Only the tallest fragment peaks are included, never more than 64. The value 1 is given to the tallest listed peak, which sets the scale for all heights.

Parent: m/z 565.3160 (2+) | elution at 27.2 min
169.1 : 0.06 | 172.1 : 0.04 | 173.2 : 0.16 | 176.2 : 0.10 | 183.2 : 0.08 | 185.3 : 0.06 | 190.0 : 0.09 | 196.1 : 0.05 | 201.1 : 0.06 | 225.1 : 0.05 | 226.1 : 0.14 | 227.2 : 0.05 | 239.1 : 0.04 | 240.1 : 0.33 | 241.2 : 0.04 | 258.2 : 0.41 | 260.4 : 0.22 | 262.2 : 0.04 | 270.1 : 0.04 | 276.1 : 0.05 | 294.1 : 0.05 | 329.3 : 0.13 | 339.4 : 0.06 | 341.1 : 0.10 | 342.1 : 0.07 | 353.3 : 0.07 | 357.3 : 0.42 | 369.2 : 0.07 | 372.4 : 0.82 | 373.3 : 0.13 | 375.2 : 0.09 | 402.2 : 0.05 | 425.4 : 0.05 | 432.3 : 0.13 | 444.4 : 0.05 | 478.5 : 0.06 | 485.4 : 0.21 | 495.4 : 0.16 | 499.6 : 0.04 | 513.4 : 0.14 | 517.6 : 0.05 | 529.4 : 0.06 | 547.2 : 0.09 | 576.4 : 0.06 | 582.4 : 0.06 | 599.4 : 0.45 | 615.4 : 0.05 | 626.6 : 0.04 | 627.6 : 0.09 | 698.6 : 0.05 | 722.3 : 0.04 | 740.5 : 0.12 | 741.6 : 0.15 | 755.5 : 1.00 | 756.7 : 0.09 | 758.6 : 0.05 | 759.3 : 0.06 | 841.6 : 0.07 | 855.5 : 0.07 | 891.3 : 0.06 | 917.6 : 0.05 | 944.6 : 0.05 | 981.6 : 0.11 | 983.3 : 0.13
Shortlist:
* SSTVGVNLPQK, near certain
Modified residues: none
Chemical formula: C48H84N14O17
Monoisotopic mass: 1128.6139 Da
Matched intensity: 55%
Bond coverage: 8 of 10
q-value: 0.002
Protein's organism: Mus musculus
Specificity: one end was not made by the enzyme
Residues the ladder does not order: Q10-K11
Peak annotations: y(3) +PQK = 372.4, y(4) +L = 485.4, y(5) +N = 599.4, y(6) +V = 698.6, y(7) +G = 755.5, y(9)^2 +TV = 478.5, b(3) +SST = 276.1, b(4) +V = 375.2, b(5) +G = 432.3, b(8) +VNL = 758.6, b(9) +P = 855.5, y(5)-NH3 = 582.4, b(3)-H2O = 258.2, b(4)-H2O = 357.3, b(6)-H2O = 513.4, b(7)-H2O = 627.6, b(8)-H2O = 740.5, y(3) 13C = 373.3, y(7) 13C = 756.7

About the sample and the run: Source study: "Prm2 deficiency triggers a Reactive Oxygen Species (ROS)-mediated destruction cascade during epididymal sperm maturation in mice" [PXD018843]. Biological source: Mus musculus. Proteolytic enzyme: trypsin. The instrument in this experiment was LTQ Orbitrap Elite; ions were fragmented by CID. Fragment m/z values are accurate only to about 0.5.